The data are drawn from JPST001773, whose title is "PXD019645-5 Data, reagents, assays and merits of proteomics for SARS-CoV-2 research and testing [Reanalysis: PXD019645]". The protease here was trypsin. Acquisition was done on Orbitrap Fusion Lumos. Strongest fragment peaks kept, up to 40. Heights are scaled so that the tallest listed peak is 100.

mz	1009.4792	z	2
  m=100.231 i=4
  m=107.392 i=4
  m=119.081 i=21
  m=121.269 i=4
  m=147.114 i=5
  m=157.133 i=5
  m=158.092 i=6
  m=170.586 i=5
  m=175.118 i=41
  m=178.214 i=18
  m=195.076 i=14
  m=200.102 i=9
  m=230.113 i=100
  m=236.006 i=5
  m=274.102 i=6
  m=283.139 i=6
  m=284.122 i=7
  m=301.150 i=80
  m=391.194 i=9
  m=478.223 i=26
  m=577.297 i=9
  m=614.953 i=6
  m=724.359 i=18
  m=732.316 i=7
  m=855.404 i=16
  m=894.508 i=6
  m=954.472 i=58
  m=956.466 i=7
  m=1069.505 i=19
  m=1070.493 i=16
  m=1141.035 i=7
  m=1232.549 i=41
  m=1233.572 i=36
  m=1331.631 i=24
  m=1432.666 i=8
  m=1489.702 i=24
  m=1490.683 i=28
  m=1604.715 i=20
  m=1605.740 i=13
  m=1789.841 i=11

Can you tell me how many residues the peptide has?
Its length is 18 residues.

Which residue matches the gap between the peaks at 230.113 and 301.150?
Gap 71.037: alanine (A), residue mass 71.037.

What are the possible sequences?
TQALDGTVYDVMFVSTDR (0.99)

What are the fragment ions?
158.092 → y1-17
175.118 → y1
200.102 → int(QA)
230.113 → b2
274.102 → int(DGT)
283.139 → b3-18
284.122 → b3-17
301.150 → b3
391.194 → y3
478.223 → y4
577.297 → y5
724.359 → y6
855.404 → y7
954.472 → y8
1069.505 → y9
1232.549 → y10
1331.631 → y11
1432.666 → y12
1489.702 → y13
1604.715 → y14

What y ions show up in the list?
y1, y3, y4, y5, y6, y7, y8, y9, y10, y11, y12, y13 and y14.

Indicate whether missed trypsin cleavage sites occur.
It has none.